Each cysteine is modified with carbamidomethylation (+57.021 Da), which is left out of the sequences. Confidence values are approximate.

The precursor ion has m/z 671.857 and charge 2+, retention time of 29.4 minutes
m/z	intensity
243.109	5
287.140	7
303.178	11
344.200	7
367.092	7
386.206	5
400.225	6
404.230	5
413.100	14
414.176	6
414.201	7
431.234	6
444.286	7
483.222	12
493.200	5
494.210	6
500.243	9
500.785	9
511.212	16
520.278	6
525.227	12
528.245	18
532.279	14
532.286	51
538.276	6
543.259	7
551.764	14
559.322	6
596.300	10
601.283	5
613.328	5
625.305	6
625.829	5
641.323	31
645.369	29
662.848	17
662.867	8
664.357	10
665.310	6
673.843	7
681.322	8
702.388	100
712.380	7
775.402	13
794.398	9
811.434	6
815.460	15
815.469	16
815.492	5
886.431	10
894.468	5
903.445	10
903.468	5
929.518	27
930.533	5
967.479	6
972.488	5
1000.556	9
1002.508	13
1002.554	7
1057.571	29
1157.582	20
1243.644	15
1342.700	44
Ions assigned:
y3+ +AGR: 303.178
y4+ +Q: 431.234
y5+ +T: 532.286
y6+ +L: 645.369
y7+ +G: 702.388
y8+ +L: 815.469
y9+ +N: 929.518
y10+ +A: 1000.556
y10++: 500.785
y11+ +G: 1057.571
y13+ +GE: 1243.644
b5+: 414.201
b6+ +N: 528.245
b7+ +L: 641.323
b9+ +GL: 811.434
y11-H2O++: 520.278
y13-H2O++: 613.328
b6-NH3+: 511.212
b8-NH3+: 681.322
b9-NH3+: 794.398
b10-H2O+: 894.468
a5+: 386.206
prec-H2O++: 662.848
int GAN: 243.109
First choice: VGEGANLGLTQAGR, probability 0.99
Modifications: none
Calculated mass: 1341.7001 Da
Explained intensity: 54%
Measured neutral mass: 1341.699 Da
Order not shown by the fragments: G2-E3, A12-R14

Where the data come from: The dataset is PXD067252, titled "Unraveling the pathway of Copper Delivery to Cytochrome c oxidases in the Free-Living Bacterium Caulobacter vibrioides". The sample derives from Caulobacter vibrioides NA1000. Recorded for this sample: strain: NA1000; material: whole cells. Digested with trypsin. Mass spectrometer: timsTOF Pro.